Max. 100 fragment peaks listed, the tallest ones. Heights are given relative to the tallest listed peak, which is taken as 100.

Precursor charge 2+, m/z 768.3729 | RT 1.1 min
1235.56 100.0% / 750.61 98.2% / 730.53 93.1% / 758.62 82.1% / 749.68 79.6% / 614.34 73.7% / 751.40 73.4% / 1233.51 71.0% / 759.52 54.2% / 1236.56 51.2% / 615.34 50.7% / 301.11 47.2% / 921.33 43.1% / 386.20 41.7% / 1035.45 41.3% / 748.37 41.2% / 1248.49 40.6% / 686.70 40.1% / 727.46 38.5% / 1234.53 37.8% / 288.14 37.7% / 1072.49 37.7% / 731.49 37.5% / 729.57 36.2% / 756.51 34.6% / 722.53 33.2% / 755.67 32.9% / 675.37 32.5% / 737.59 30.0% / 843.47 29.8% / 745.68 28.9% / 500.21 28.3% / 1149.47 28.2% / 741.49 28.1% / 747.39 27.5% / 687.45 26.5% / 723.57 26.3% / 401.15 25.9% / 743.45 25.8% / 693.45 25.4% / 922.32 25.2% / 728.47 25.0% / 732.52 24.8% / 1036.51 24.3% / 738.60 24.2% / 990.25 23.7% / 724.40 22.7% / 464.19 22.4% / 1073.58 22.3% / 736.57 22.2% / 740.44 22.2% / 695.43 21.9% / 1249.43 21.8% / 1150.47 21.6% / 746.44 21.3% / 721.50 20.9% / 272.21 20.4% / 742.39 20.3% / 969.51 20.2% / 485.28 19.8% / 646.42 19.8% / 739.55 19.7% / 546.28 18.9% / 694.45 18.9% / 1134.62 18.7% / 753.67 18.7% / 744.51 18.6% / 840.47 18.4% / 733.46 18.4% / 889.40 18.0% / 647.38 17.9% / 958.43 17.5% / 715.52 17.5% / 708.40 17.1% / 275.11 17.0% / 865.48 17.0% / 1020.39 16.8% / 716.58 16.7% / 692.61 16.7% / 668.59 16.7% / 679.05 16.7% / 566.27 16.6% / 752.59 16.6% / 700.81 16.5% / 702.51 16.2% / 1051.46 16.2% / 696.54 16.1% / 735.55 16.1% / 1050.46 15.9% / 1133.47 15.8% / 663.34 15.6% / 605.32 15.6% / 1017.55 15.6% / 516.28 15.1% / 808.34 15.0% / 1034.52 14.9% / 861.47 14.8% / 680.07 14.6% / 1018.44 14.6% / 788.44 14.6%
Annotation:
ion	m/z
y2 +LR	288.14
y4 +LD	516.28
y5 +V	615.34
y6 +D	730.53
y7 +I	843.47
y8 +D	958.43
y9 +N	1072.49
y10 +Y	1235.56
y11++ +H	686.70
b2 +YH	301.11
b3 +Y	464.19
b7	921.33
b8 +V	1020.39
b9 +L	1133.47
b10 +D	1248.49
y6 iso1	731.49
b7 iso1	922.32
y9 iso1	1073.58
y10 iso1	1236.56
b10 iso1	1249.43
Rank 1: YHYNDIDVLDLR
Posterior probability: 99%
Other possibilities: none in contention
Formula: C69H102N18O22
Monoisotopic mass: 1534.7416 Da
Explained intensity: 26%
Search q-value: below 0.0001
Stretches of unproven order: L11-R12

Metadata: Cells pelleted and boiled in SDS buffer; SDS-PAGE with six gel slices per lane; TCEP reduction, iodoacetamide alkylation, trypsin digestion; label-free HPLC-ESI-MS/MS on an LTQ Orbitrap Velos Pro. The protease here was trypsin. Source instrument: LTQ Orbitrap Velos. Fragment masses are of low resolution, good to about 0.5 m/z.